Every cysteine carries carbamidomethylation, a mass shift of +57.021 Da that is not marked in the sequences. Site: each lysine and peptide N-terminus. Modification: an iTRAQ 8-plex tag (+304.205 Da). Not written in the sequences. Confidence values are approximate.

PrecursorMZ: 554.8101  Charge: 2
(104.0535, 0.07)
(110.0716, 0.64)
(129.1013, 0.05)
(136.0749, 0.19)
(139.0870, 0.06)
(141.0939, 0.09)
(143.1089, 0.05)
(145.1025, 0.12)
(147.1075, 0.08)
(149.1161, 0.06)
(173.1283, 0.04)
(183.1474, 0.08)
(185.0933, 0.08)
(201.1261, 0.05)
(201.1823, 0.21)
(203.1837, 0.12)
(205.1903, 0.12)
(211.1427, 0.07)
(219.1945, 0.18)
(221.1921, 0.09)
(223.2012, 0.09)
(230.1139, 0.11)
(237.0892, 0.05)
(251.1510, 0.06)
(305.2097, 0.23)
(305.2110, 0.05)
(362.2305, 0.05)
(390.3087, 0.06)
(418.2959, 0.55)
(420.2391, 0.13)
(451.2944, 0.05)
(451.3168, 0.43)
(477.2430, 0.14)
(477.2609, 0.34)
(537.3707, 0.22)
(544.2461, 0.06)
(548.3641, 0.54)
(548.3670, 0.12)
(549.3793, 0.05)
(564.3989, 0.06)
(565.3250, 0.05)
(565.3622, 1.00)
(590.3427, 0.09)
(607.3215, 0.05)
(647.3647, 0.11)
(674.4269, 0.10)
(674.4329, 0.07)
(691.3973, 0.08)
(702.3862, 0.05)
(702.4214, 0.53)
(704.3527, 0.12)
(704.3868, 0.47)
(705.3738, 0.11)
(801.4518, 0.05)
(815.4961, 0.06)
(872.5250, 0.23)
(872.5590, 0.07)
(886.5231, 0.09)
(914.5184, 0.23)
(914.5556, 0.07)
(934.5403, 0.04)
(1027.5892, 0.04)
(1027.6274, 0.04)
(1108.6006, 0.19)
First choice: LFHLGMS
Conf.: 0.95
Modifications: only the fixed ones
Elemental formula: C44[13C]7H81N12[15N]O12S
Precursor mass error: +0.3 ppm
Matched intensity: 38%
Fragment annotation: {"b2": 565.3622, "H immonium": 110.0716, "b1": 418.2959, "b3": 702.4214, "b5": 872.5250, "a2": 537.3707, "precursor": 1108.6006, "a3": 674.4269, "M immonium": 104.0535, "y5": 544.2461, "b4": 815.4961, "y2": 237.0892, "intact tag": 305.2110}

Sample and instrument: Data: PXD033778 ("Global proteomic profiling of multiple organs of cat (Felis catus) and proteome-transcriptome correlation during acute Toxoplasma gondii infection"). In terms of species, the sample is from Felis catus. The sample: time: 7 days post-infection. The protease used was trypsin. Measured on TripleTOF 5600.